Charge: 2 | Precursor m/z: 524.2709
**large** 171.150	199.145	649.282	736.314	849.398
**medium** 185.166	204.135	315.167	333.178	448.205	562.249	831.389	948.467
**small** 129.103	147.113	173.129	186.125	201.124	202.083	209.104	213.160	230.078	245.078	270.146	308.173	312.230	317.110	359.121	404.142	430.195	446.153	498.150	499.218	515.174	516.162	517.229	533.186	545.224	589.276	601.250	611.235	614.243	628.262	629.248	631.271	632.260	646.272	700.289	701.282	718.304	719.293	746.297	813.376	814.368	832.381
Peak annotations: a2 171.150 | y8 849.398 | y7 736.314 | b2 199.145 | y6 649.282 | y3 333.178 | y2 204.135 | y3-H2O 315.167 | y4 448.205 | y5 562.249 | y9 948.467 | y8-H2O 831.389 | int(VL-CO) 185.166 | int(SSND) 404.142 | int(LS) 201.124 | y7-H2O 718.304 | int(LS-CO) 173.129 | int(SND) 317.110 | y1-H2O 129.103 | y7-NH3 719.293 | int(VL) 213.160 | b3 312.230 | y1 147.113 | y6-H2O 631.271 | y5-NH3 545.224 | y4-H2O 430.195 | int(NDE) 359.121 | y2-H2O 186.125 | int(ND) 230.078 | int(SNDE) 446.153 | y6-NH3 632.260 | int(DE) 245.078 | int(SN) 202.083
Best hit: VVLSSNDEGK (prob. 0.99)
PTMs: none
Chemical formula: C43H74N12O18
Monoisotopic mass: 1046.5244 Da
Error: +2.7 ppm
Share of listed intensity explained: 92%
Bonds covered: 9 of 9
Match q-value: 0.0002
Precursor neutral mass: 1046.527 Da

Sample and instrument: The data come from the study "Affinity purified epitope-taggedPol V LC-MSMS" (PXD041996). Source organism: Arabidopsis thaliana. The sample: strain: T87 cell line; material: cultured cells; genotype: stably expressing 3xFLAG-10xHis-NRPE1 and GFP; extract: anti-FLAG affinity purified Pol V complex; medium: JPL3 medium. Proteolysis: trypsin. For these measurements the instrument was Q Exactive and fragmentation was done by HCD.